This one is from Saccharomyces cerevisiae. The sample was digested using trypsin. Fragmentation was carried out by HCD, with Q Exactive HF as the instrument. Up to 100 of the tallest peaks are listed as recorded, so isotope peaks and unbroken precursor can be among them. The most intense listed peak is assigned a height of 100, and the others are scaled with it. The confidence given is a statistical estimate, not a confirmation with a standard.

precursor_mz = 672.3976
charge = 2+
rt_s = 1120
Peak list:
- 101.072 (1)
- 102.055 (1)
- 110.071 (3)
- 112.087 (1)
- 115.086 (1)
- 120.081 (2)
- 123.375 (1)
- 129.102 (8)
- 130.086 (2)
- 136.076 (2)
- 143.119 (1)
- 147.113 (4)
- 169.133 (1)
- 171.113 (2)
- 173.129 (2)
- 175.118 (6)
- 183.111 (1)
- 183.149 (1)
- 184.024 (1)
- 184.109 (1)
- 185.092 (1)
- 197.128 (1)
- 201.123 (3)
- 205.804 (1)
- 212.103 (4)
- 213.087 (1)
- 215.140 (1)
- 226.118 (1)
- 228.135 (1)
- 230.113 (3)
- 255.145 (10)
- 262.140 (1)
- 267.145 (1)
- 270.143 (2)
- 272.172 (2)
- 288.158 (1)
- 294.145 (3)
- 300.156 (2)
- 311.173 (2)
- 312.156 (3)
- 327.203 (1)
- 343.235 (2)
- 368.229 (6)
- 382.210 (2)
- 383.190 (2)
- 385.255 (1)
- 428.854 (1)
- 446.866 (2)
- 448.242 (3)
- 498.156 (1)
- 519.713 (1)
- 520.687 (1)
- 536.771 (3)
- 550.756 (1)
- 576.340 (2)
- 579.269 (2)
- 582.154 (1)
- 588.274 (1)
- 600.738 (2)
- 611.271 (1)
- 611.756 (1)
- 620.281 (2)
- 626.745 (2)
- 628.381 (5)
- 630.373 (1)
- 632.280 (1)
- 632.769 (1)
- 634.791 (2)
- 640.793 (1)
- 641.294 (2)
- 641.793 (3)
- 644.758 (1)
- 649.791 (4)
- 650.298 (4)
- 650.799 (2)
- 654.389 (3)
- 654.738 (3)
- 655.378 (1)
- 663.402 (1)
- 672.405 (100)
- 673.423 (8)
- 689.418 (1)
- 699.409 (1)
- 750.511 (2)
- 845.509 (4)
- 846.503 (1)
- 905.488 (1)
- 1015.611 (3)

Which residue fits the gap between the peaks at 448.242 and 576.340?
The gap comes to 128.098. The residue that fits is lysine (K), residue mass 128.095.

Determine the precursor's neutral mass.
It is 1342.781 Da, since (m/z − 1.00728) × 2 gives that value.

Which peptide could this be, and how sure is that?
QTVAVGVIKSVDK
Reliability: 99%

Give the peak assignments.
| m/z | ion |
|---|---|
| 101.07 | a1 |
| 129.10 | y1-H2O |
| 130.09 | y1-NH3 |
| 147.11 | y1 |
| 212.10 | b2-H2O |
| 213.09 | b2-NH3 |
| 228.14 | internal AVG |
| 230.11 | b2 |
| 262.14 | y2 |
| 311.17 | b3-H2O |
| 312.16 | b3-NH3 |
| 327.20 | internal VAVG |
| 382.21 | b4-H2O |
| 383.19 | b4-NH3 |
| 448.24 | y4 |
| 576.34 | y5 |
| 655.38 | b7 |
| 689.42 | y6 |
| 845.51 | y8 |
| 1015.61 | y10 |